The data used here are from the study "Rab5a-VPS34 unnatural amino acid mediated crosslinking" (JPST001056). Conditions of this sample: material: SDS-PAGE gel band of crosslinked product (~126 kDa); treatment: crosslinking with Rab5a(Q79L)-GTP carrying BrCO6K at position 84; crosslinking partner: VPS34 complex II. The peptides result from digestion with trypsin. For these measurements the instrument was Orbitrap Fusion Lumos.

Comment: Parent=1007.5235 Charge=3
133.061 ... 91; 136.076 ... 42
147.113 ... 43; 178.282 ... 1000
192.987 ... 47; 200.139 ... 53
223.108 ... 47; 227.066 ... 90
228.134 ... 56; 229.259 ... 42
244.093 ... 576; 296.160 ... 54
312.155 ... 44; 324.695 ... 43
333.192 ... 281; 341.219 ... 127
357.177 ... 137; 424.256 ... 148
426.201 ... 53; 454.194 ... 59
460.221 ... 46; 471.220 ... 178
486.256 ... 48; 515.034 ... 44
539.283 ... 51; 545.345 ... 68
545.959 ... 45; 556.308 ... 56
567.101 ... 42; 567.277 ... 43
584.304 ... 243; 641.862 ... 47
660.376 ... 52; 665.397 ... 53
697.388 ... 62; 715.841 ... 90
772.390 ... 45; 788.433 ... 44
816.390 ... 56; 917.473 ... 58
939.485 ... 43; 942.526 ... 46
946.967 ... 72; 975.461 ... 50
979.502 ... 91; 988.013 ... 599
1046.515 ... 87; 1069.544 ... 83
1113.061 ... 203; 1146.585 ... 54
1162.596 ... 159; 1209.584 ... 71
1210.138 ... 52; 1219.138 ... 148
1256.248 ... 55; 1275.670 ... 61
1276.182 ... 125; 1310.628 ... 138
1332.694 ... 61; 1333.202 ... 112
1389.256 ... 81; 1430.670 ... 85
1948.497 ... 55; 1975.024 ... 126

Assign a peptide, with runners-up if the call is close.
DQLNIIVSYPPTKQLTYEEQDLVWK
Match confidence: 99%

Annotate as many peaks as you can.
147.11 = y1 | 333.19 = y2 | 545.35 = y4 | 660.38 = y5 | 788.43 = y6 | 917.47 = y7 | 1046.52 = y8 | 1209.58 = y9 | 1310.63 = y10 | 939.49 = y15^2+ | 1069.54 = y17^2+ | 1113.06 = y18^2+ | 1162.60 = y19^2+ | 1219.14 = y20^2+ | 1275.67 = y21^2+ | 1332.69 = y22^2+ | 244.09 = b2 | 357.18 = b3 | 471.22 = b4 | 584.30 = b5 | 697.39 = b6 | 1210.14 = y20-18^2+ | 227.07 = b2-17 | 454.19 = b4-17 | 567.28 = b5-17 | 556.31 = a5 | 200.14 = int LN-28 | 228.13 = int LN | 296.16 = int PPT | 341.22 = int LNI | 424.26 = int PPTK | 665.40 = int PPTKQL | 136.08 = imm(Y) | 1276.18 = y21^2+ isotope | 1333.20 = y22^2+ isotope

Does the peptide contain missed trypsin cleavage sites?
1, after K13.

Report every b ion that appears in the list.
b2, b3, b4, b5 and b6.

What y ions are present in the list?
y1, y2, y4, y5, y6, y7, y8, y9, y10, y15, y17, y18, y19, y20, y21 and y22.

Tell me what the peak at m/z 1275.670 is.
Assignment for m/z 1275.670: y21^2+, i.e. the last 21 residues (IIVSYPPTKQLTYEEQDLVWK), charge 2+.